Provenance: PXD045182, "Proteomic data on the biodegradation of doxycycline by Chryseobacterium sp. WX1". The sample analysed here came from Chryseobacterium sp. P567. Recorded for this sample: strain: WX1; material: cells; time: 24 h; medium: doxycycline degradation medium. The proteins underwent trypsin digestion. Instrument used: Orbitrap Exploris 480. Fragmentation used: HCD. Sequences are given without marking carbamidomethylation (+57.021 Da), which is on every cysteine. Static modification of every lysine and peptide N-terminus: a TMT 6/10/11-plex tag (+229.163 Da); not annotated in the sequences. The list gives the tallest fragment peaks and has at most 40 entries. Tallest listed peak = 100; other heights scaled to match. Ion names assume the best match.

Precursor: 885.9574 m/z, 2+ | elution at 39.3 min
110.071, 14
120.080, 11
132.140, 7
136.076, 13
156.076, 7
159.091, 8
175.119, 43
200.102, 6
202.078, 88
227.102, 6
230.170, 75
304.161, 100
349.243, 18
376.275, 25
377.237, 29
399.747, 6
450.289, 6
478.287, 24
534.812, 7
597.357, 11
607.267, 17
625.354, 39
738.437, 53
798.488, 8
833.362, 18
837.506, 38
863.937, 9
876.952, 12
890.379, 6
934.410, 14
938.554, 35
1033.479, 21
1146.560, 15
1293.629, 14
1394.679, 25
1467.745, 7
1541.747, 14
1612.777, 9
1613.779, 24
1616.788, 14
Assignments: imm(F) at 120.08; y1 at 175.12; internal PE at 227.10; cleaved tag at 230.17; y2 at 304.16; a1 at 349.24; b1 at 377.24; a2 at 450.29; b2 at 478.29; a3 at 597.36; y5 at 607.27; b3 at 625.35; b4 at 738.44; y7 at 833.36; b5 at 837.51; prec-H2O 2+ at 876.95; y8 at 934.41; b6 at 938.55; y9 at 1033.48; y10 at 1146.56; y11 at 1293.63; y12 at 1394.68; b11 at 1467.75
Suggested sequence: FTFLVTPETSDER
Confidence: 99%
PTMs: only the fixed ones
Calculated monoisotopic mass: 1769.9039 Da
Matched intensity: 71%
Observed mass: 1769.900 Da
Peptide ends: one end was not made by the enzyme
Order not fixed by the main ion series: P7-E8, T9-D11